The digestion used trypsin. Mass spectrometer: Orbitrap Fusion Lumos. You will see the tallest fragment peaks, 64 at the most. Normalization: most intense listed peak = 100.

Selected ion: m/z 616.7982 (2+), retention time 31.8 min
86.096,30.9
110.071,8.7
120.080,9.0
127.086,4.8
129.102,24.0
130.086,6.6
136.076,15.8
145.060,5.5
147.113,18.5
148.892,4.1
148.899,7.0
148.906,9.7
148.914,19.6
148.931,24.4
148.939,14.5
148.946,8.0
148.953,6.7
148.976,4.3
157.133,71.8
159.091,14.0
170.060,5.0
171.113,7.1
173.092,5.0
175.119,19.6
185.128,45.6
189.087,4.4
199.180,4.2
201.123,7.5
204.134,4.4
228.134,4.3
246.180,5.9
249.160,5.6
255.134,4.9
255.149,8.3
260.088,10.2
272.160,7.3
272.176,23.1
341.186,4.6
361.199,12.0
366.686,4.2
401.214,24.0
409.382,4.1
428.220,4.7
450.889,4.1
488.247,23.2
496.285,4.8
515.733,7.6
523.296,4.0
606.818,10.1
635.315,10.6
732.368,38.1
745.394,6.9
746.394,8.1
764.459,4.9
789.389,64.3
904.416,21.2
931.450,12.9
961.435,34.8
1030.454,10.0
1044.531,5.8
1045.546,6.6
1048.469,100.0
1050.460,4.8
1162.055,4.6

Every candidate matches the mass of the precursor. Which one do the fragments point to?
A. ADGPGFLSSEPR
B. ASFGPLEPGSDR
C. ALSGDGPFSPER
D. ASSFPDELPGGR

C, i.e. ALSGDGPFSPER. Matched fragment ions of the b and y series: 5 for A, 1 for B, 12 for C and 1 for D.

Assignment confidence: very high, 99%
Fragment matches: 1048.469 [y10], 157.133 [a2], 789.389 [y7], 185.128 [b2], 732.368 [y6], 961.435 [y9], 86.096 [imm. L/I], 401.214 [y3], 488.247 [y4], 904.416 [y8], 175.119 [y1], 635.315 [y5], 260.088 [int SGD], 1030.454 [y10-18], 120.080 [imm. F], 515.733 [y10-18(2+)], 201.123 [int LS], 272.160 [b3], 145.060 [int SG], 366.686 [y6(2+)]